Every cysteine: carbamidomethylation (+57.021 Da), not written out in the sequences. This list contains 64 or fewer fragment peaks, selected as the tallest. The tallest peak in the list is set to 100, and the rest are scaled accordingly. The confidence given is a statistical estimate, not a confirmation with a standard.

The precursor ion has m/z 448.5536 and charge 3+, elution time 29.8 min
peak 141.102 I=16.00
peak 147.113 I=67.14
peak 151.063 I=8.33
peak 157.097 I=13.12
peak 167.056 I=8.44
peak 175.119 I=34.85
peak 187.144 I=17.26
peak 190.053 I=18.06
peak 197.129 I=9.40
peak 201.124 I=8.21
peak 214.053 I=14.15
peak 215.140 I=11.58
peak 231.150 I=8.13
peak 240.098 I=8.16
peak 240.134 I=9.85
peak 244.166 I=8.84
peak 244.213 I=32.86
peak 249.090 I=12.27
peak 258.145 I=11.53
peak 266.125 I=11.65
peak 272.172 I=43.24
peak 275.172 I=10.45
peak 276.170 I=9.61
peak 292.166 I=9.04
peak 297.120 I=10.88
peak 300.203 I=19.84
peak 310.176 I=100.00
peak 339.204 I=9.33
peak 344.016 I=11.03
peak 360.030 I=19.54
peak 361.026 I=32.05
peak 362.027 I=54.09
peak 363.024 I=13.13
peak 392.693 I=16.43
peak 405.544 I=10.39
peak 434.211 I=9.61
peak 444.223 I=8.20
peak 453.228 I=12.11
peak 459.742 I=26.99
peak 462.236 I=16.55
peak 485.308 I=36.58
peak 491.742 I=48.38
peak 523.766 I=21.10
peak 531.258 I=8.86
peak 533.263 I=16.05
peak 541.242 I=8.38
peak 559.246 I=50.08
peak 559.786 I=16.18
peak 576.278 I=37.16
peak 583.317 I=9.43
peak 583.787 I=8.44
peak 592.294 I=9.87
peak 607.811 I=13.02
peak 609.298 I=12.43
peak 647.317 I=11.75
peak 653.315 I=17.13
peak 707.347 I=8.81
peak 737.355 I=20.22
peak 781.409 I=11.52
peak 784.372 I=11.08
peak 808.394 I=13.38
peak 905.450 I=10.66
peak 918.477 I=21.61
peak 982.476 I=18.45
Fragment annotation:
* 175.12 = y1
* 187.14 = a2
* 197.13 = b2-H2O
* 215.14 = b2
* 272.17 = y2
* 392.69 = y6^2
* 434.21 = y7-H2O^2
* 459.74 = y8-CH4SO^2
* 491.74 = y8^2
* 583.32 = y5-CH4SO
* 647.32 = y5
* 784.37 = y6
* 918.48 = y8-CH4SO
* 982.48 = y8
Candidates, best first: {"ITM(ox)PTHVM(ox)EPR": "99%"}
Chemical formula: C56H94N16O18S2 | Theoretical neutral mass: 1342.6373 Da | Mass error: +1.2 ppm | Share of listed intensity explained: 24% | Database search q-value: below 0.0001 | Source protein: Oxysterol binding protein, putative (EHI_074110, C4M300) | Location: 59-69 | Protein's organism: Entamoeba histolytica | Observed mass: 1342.639 Da

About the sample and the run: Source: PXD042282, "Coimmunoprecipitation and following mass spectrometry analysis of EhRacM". The analysed material came from Entamoeba histolytica HM-1:IMSS. Conditions of this sample: strain: HM-1:IMSS; material: trophozoites; genotype: empty vector (pEhEx-HA mock); treatment: DSP crosslinking; medium: BIS medium; extract: anti-HA co-immunoprecipitation eluate. Protease used: trypsin. Note that the instrument was Orbitrap Fusion Lumos.